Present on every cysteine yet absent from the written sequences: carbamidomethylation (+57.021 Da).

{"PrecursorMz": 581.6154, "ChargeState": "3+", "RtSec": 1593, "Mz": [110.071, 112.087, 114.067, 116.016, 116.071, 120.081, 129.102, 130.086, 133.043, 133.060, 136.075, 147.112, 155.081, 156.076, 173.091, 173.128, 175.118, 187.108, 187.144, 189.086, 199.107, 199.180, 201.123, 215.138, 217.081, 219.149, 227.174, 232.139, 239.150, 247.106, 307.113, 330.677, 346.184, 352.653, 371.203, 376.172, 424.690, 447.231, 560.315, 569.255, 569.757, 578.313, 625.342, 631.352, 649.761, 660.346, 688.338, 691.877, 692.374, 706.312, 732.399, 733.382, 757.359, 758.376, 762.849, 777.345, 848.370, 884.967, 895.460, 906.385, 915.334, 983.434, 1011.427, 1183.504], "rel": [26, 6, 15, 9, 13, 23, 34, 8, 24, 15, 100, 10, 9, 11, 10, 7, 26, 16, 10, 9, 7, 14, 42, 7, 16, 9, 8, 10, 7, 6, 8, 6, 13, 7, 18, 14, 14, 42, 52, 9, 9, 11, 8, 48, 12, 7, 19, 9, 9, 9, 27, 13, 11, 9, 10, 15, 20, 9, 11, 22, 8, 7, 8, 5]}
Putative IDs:
* DVRPGYCYTALTNGR [near certain]
Chemical formula: C74H115N23O24S; Intensity explained: 51%; Bond coverage: 10 of 14; Protein: Fibrillin-1 (FBN1, P35555); Position in protein: 330-344; Species: Homo sapiens; Order taken from the database: D1-R3, P4-Y6
Annotated peaks: R-NH3 immonium 112.087; C(cam) immonium 133.043; Y immonium 136.075; internal PG 155.081; internal TA 173.091; y1+ 175.118; a2+ 187.108; internal LT-CO 187.144; internal LT 215.138; y2+ 232.139; y3+ 346.184; b3+ 371.203; b7++ 424.690; y4+ 447.231; y5+ 560.315; y6+ 631.352; a6+ 660.346; b6+ 688.338; y7+ 732.399; b7+ 848.370; y8+ 895.460; a8+ 983.434; b8+ 1011.427; b10+ 1183.504

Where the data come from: Species: Homo sapiens. Fragmented by HCD.